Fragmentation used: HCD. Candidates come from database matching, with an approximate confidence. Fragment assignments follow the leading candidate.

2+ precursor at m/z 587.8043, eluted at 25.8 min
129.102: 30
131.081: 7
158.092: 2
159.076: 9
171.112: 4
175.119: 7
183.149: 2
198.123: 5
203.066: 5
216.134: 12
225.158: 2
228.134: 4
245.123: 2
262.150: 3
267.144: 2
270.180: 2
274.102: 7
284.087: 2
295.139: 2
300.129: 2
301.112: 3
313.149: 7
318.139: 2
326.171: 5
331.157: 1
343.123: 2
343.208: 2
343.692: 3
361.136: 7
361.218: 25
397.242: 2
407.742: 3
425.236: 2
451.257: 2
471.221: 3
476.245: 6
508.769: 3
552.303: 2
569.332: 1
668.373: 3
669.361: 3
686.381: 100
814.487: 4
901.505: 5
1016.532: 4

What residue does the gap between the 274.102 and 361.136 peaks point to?
The match is serine (S): gap 87.034, residue mass 87.032.

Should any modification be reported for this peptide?
No reportable modification.

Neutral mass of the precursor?
Neutral mass = 2 × (m/z − 1.00728) = 1173.594 Da.

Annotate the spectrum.
131.08  a2
158.09  y1-NH3
159.08  b2
175.12  y1
198.12  internal SK-H2O
203.07  internal DS
216.13  internal SK
262.15  y2
274.10  b3
326.17  internal PID
343.12  b4-H2O
343.21  y3-H2O
343.69  y6 2+
361.14  b4
361.22  y3
407.74  y7 2+
425.24  internal PIDV
451.26  y8 2+
471.22  b5-H2O
476.25  y4
508.77  y9 2+
668.37  y6-H2O
669.36  y6-NH3
686.38  y6
901.51  y8
1016.53  y9

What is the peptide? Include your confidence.
SADSKPIDVSR
Confidence: firm, 99%